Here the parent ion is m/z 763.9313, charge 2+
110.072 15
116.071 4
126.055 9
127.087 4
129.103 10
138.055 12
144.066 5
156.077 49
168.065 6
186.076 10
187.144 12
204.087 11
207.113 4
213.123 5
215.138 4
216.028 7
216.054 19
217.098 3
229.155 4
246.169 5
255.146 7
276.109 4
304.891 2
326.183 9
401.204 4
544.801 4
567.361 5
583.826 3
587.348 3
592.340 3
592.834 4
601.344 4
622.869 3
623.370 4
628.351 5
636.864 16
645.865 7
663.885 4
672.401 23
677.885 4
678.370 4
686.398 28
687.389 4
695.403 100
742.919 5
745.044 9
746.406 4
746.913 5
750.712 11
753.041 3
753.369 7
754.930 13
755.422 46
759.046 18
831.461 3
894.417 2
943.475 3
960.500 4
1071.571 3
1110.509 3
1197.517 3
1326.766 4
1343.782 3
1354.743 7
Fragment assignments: [(156.077, "y_1"), (255.146, "y_2"), (326.183, "y_3"), (567.361, "y_5"), (831.461, "b_7"), (960.500, "b_8"), (544.801, "b_9^2"), (601.344, "b_10^2"), (636.864, "b_11^2"), (686.398, "b_12^2"), (217.098, "b_2-H2O"), (943.475, "b_8-NH3"), (1071.571, "b_9-NH3"), (592.340, "b_10-H2O^2"), (592.834, "b_10-NH3^2"), (628.351, "b_11-NH3^2"), (677.885, "b_12-NH3^2"), (207.113, "a_2"), (754.930, "p-H2O^2"), (755.422, "p-NH3^2"), (110.072, "Imm-H")]
Rank 1: SFGIRRNEKIAVH
Posterior probability: 0.99
Modifications: none | Chemical formula: C67H111N23O18 | Monoisotopic mass: 1525.8477 Da | Mass error: +0.2 ppm | Share of listed intensity explained: 38% | Source protein: Large ribosomal subunit protein uL5 (HERILL_LOCUS10811, A0A7R8YX78) | Observed mass: 1525.848 Da

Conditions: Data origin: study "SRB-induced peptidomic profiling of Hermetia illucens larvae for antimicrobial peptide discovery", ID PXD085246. Origin (species): Hermetia illucens. The sample: material: whole larvae; time: fifth-instar larvae, 24 h after challenge; treatment: untreated control; extract: 8 M urea lysate, ultrafiltration filtrate (peptides). The analysis was done without digesting the sample with a protease. The fragmentation method was HCD, and the measurements were made on Q Exactive HF-X.